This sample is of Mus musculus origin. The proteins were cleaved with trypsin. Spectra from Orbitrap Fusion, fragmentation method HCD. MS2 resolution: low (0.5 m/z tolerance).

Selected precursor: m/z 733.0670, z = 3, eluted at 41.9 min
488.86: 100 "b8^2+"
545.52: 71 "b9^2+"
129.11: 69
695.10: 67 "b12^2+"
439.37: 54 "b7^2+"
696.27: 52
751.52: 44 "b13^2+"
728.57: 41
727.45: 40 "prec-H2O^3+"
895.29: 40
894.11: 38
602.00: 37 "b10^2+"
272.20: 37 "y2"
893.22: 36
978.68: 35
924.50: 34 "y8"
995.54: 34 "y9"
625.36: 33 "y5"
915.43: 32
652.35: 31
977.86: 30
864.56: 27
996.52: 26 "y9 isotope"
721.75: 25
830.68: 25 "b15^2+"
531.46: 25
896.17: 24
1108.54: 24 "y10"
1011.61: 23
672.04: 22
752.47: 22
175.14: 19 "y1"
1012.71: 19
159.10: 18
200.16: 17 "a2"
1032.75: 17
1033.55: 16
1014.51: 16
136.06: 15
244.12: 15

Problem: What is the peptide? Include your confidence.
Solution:
1) NLLNRHEVILADIASHEPR (very high, 99%)

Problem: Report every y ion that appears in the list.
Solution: y1, y2, y5, y8, y9 and y10.

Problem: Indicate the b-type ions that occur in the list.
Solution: b7, b8, b9, b10, b12, b13 and b15.

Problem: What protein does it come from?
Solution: Spectrin alpha chain, erythrocytic 1 (Spta1, P08032), residues 828 to 846.